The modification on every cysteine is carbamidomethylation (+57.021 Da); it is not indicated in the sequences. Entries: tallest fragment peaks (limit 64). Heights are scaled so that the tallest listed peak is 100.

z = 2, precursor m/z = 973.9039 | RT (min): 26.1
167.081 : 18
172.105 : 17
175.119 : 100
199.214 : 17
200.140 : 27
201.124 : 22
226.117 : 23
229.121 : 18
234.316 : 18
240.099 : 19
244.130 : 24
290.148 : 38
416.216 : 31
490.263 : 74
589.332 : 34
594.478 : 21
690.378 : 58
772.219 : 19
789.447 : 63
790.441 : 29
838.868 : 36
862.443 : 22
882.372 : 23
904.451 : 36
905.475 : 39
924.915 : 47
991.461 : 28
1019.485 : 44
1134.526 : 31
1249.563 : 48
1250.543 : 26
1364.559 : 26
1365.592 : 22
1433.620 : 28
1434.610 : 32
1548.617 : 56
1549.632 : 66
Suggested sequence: TAKDS(ph)DDDDDVTVTVDR (prob. 0.99)
PTMs: phosphorylation on S5; Monoisotopic mass: 1945.7790 Da; Precursor mass error: +7.3 ppm; Intensity explained: 67%; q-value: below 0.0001; Protein: Syntaxin-1A (Stx1a, O35526); Protein's organism: Mus musculus; Neutral mass: 1945.793 Da
Annotation: y1 175.12, y2 290.15, y4 490.26, y5 589.33, y6 690.38, y7 789.45, y9 1019.49, y10 1134.53, y11 1249.56, y12 1364.56, b4 416.22, y13-H3PO4 1433.62, y14-H3PO4 1548.62, y15-H3PO4²⁺ 838.87, prec-H3PO4²⁺ 924.92, int AK 200.14, int VT 201.12, int KD 244.13, y14-H3PO4 isotope 1549.63

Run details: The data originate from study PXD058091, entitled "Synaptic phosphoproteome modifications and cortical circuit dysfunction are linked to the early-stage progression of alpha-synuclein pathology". Organism: Mus musculus. Proteins were subjected to digestion with trypsin. Tandem mass spectra were obtained on Orbitrap Fusion Lumos by means of HCD fragmentation.